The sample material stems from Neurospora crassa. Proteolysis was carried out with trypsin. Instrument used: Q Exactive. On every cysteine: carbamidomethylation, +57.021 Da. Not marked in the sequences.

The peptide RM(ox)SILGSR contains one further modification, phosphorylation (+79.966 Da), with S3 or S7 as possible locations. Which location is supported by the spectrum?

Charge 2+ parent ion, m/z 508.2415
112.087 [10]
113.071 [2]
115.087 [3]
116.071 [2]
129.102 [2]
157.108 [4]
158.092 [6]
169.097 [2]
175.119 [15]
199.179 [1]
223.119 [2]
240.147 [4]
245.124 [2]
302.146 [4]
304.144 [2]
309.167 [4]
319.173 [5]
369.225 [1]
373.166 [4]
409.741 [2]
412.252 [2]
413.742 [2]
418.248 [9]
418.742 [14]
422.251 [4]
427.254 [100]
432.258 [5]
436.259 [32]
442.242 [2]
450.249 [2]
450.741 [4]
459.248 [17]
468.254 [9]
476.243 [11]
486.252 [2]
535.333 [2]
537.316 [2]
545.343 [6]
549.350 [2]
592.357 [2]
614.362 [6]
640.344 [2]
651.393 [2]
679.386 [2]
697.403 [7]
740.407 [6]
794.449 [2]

The residue carrying it is S3: RM(ox)S(ph)ILGSR. The assignment to S3 agrees with y3 at 319.173, y4 at 432.258 and y5 at 545.343, while the assignment to S7 does not.

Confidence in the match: 0.99
Fragment assignments:
175.12 y1
476.24 p-CH4SO(2+)
112.09 immonium R-NH3
545.34 y5
158.09 y1-NH3
614.36 y6-H3PO4
432.26 y4
319.17 y3
157.11 y1-H2O
302.15 y3-NH3
373.17 b3-H3PO4
240.15 b2-CH4SO
486.25 b4-H3PO4
245.12 y2-NH3
304.14 b2